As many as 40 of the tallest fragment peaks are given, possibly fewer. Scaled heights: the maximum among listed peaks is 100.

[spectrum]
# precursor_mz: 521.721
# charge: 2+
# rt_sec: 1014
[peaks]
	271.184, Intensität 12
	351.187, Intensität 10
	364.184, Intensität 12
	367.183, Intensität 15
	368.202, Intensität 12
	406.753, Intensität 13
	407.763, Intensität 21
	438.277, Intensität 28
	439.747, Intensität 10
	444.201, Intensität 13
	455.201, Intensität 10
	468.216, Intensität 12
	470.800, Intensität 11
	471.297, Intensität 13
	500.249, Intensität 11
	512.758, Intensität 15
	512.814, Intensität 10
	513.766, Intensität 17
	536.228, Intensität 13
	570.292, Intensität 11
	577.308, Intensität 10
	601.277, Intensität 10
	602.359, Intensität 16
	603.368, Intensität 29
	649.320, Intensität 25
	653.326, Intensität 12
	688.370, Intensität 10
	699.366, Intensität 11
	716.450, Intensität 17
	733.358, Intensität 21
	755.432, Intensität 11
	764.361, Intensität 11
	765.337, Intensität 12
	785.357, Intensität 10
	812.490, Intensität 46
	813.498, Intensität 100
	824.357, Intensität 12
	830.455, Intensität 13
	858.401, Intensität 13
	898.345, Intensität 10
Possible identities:
  YDDLKEEM (prob. 70%)
Observed mass: 1041.427 Da
Annotated peaks: 649.320 = y5 | 536.228 = y4 | 764.361 = b6

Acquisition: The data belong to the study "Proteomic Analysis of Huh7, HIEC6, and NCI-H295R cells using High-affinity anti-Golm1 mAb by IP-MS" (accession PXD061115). The biological source of the sample is Homo sapiens. Sample conditions: strain: NCI-H295R; treatment: control IgG pull-down; extract: immunoprecipitation. For digestion, trypsin was used. Instrument: Bruker Daltonics timsTOF series.